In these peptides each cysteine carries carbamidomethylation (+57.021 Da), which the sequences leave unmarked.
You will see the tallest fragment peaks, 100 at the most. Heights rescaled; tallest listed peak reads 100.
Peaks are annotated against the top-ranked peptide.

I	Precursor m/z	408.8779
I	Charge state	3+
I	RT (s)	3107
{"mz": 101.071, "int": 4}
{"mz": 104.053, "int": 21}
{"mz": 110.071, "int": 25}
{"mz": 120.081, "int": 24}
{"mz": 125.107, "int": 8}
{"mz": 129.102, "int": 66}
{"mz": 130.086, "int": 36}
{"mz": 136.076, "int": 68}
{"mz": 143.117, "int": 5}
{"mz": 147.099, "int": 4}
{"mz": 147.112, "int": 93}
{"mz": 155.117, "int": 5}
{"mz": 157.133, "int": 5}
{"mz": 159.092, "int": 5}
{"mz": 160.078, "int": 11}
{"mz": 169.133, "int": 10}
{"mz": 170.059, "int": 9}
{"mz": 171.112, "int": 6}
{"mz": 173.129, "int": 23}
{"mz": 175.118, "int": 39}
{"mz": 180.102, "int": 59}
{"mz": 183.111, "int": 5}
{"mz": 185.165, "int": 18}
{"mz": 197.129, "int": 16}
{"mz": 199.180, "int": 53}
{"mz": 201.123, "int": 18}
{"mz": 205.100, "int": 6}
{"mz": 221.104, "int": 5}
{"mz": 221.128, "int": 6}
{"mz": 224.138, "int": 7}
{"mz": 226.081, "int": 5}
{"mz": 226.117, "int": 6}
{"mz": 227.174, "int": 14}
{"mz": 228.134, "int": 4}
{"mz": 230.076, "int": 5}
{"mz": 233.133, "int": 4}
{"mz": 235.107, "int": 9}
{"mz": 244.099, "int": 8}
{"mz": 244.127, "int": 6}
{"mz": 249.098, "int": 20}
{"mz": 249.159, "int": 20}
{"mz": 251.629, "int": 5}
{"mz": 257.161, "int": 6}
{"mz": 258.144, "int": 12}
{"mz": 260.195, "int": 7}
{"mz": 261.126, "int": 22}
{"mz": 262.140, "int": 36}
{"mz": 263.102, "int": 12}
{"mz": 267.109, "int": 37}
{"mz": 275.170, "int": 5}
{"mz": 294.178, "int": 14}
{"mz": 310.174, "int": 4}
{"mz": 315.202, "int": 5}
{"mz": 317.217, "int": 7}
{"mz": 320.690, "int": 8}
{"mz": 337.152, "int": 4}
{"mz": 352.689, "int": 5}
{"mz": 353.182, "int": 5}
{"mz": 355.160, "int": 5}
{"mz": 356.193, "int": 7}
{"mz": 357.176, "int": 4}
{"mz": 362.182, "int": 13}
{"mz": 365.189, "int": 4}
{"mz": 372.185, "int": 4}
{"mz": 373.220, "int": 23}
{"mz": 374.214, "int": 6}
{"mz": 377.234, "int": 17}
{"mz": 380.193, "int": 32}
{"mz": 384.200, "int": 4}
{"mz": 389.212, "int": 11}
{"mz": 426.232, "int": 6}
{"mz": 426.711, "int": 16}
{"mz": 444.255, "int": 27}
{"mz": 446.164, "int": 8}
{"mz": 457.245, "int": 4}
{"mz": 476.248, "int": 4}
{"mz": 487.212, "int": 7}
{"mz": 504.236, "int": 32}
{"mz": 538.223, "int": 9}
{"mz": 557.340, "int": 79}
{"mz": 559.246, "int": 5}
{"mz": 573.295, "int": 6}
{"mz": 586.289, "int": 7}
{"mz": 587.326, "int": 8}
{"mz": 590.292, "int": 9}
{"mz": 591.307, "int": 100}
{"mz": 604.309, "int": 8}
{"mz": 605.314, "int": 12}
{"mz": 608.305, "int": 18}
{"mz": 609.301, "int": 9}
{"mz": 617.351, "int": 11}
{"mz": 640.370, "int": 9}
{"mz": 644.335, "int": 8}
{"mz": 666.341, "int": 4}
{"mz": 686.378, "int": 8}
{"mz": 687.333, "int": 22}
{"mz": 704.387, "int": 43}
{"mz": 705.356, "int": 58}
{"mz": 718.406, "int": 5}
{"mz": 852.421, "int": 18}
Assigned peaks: 147.112 y1; 275.170 y2; 389.212 y3; 504.236 y4; 267.109 b2; 380.193 b3; 608.305 b5; 129.102 y1-H2O; 130.086 y1-NH3; 257.161 y2-H2O; 258.144 y2-NH3; 372.185 y3-NH3; 487.212 y4-NH3; 249.098 b2-H2O; 362.182 b3-H2O; 590.292 b5-H2O; 101.071 immonium Q; 110.071 immonium H
First choice: EHLIDIDNQK (0.99)
PTMs: none
Formula: C52H85N15O19
Calculated monoisotopic mass: 1223.6146 Da
Share of listed intensity explained: 26%
Cleavages seen: 7 of 9
Order not fixed by the main ion series: E1-H2, I4-D5

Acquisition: Proteolytic enzyme: trypsin. The method of fragmentation was HCD.